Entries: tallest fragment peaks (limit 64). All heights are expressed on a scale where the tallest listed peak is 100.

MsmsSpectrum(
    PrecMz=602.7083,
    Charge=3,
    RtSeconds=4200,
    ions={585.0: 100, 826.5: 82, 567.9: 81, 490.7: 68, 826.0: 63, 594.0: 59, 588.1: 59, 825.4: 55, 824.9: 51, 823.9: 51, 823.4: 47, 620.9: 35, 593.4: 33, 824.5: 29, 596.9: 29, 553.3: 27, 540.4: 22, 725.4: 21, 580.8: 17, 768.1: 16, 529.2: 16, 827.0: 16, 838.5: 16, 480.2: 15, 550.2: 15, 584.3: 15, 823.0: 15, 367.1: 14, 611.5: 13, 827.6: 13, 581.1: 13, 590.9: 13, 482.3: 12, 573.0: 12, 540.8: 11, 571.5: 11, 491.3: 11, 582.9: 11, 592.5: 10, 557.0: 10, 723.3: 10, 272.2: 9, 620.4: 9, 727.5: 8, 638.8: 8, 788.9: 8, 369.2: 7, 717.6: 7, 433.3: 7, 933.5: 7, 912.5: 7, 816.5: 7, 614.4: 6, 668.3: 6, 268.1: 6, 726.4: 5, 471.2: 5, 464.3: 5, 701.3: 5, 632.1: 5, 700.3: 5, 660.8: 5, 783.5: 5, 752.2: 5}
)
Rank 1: [TMTpro]-K[TMTpro]QDVLAGLTPR [0.99]
Calculated mass: 1805.1020 Da; Matched intensity: 22%; Bond coverage: 7 of 10; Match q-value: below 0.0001; Neutral mass: 1805.103 Da
Annotation: {"y_2 +PR": 272.2, "y_6": 614.4, "y_7 +L": 727.5, "y_8 +V": 826.5, "y_9++ +D": 471.2, "b_2++ +[TMTpro]-K[TMTpro]Q": 433.3, "b_3++ +D": 490.7, "b_4++ +V": 540.4, "b_8++": 717.6, "b_9++ +T": 768.1, "b_10++ +P": 816.5, "b_5-H2O++": 588.1}

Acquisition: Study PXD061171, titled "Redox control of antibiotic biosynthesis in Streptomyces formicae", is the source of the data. The sample material stems from Streptomyces formicae. Recorded for this sample: material: whole-cell biomass; medium: SFM agar; time: 5 days growth. The proteins were cleaved with trypsin. Instrument and fragmentation method: Orbitrap Eclipse, CID. Fragment m/z values are accurate only to about 0.5.